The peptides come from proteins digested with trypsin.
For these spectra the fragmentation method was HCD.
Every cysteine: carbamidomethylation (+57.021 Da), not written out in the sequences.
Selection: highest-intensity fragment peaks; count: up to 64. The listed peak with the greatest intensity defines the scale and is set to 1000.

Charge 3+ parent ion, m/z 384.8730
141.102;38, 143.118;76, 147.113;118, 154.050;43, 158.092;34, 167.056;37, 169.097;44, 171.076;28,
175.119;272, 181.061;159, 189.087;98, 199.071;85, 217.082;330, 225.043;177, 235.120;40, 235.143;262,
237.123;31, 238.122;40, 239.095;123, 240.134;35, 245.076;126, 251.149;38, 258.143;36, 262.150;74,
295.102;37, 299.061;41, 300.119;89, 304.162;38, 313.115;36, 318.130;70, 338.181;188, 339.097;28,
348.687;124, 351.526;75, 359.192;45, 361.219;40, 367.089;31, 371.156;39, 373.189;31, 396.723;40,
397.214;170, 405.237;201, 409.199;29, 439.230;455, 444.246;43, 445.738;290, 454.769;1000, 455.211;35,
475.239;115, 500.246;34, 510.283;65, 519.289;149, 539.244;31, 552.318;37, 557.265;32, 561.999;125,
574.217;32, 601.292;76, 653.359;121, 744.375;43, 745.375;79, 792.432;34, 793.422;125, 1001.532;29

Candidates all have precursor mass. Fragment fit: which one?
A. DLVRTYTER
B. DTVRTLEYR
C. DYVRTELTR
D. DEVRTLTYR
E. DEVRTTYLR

The answer is D, DEVRTLTYR. For the b and y ions, the match counts are 3 for A, 4 for B, 3 for C, 11 for D and 9 for E.

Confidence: 99%
Fragment matches: 175.12 [y1], 338.18 [y2], 439.23 [y3], 552.32 [y4], 653.36 [y5], 405.24 [y6^2+], 454.77 [y7^2+], 519.29 [y8^2+], 245.08 [b2], 500.25 [b4], 601.29 [b5], 158.09 [y1-17], 792.43 [y6-17], 396.72 [y6-17^2+], 510.28 [y8-18^2+], 348.69 [b6-18^2+], 217.08 [a2]